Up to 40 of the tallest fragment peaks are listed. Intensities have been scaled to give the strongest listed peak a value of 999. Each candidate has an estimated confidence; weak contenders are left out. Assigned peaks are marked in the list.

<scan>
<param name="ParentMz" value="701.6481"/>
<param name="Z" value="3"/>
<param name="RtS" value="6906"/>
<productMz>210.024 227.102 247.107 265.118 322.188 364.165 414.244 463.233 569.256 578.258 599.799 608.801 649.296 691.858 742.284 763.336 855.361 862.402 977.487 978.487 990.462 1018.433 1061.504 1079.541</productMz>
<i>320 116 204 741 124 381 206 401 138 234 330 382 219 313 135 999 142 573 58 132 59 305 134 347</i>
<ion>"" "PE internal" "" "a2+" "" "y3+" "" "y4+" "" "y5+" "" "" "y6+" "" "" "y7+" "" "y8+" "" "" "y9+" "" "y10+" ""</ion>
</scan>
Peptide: EYPESTATYAQVNADVGC[Carbamidomethyl]K
ID confidence: 90%
Mods: carbamidomethylation on C18 | Chemical formula: C89H135N23O34S | Calculated monoisotopic mass: 2101.9262 Da | Backbone bonds with an ion: 8 of 18 | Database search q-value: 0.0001 | Species: Pseudomonas putida | Measured neutral mass: 2101.922 Da | Stretches of unproven order: E1-Y9, G17-K19

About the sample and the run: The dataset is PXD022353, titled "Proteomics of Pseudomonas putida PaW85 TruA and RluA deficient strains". The sample material stems from Pseudomonas putida KT2440. Sample details: strain: PaW85 (KT2440 isogenic); material: whole cells; genotype: wild type; medium: M9 glucose + casamino acids; time: mid-log phase. Digestion was done with trypsin. These spectra were measured on LTQ Orbitrap XL.